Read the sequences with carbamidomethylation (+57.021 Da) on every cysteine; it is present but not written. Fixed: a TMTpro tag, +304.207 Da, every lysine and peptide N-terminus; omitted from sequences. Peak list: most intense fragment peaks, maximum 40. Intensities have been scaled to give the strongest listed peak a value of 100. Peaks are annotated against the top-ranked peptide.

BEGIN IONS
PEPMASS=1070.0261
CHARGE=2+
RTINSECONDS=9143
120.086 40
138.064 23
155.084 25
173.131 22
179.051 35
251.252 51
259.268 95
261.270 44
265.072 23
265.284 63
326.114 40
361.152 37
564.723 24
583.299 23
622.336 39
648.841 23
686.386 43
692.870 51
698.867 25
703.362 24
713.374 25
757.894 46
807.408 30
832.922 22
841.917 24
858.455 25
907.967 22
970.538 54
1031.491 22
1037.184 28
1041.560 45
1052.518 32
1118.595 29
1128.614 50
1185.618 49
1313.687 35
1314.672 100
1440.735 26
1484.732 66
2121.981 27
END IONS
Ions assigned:
y2+	326.114
b3+	686.386
b6+	970.538
b7+	1041.560
b8+	1128.614
b9+	1185.618
b11+	1313.687
Proposed sequence: YFAGNLASGGAAGATSLCF [fairly high]
Chemical formula: C89[13C]7H144N22[15N]2O29S; Monoisotopic mass: 2138.0427 Da; Mass error: -2.4 ppm; Matched intensity: 21%; Measured neutral mass: 2138.038 Da; Residues whose order the peaks leave open: Y1-A3, G4-L6, G10-A11, A12-L17, C18-F19

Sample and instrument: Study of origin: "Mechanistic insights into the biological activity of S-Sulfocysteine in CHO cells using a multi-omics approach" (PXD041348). Organism(s): Cricetulus griseus. Digestion enzyme: trypsin. Measurements were performed with timsTOF Pro as the instrument.